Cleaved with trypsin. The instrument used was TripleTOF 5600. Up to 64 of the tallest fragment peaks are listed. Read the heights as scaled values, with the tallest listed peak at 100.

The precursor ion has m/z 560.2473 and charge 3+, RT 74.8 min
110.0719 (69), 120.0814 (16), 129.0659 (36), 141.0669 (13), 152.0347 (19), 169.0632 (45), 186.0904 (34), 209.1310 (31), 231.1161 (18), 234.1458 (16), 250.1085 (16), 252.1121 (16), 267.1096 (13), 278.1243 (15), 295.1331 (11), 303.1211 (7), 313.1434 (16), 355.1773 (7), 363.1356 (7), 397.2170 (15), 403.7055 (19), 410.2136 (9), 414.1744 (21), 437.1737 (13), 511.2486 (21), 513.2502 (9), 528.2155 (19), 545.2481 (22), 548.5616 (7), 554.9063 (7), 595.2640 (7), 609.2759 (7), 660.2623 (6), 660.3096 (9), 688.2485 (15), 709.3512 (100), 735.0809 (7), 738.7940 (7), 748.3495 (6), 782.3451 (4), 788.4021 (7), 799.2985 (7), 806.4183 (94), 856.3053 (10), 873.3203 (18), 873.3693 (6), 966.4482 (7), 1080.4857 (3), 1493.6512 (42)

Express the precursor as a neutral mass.
Taking the proton mass 1.00728 off the m/z and then multiplying by 3 gives 1677.720 Da.

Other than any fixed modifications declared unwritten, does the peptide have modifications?
Yes, as follows: carbamidomethylation on C7.

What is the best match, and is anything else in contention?
GQFEHNC(cam)PPTNYSK
Est. probability: 99%

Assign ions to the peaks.
709.3512 → y6
806.4183 → y7
110.0719 → imm(H)
169.0632 → b2-NH3
1493.6512 → y12
186.0904 → b2
511.2486 → y4
403.7055 → y7++
873.3203 → b7
120.0814 → imm(F)
234.1458 → y2
252.1121 → internal-HN
267.1096 → internal-EH
437.1737 → b7++
856.3053 → b7-NH3
355.1773 → y6++
595.2640 → y5-NH3
609.2759 → y10++
788.4021 → y7-H2O
966.4482 → y8
1080.4857 → y9

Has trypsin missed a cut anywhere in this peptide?
No.

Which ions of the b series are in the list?
b2 and b7.

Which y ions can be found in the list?
y2, y4, y6, y7, y8, y9, y10 and y12.

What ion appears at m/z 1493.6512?
m/z 1493.6512, ion y12, the last 12 residues (FEHNCPPTNYSK), charge 1+.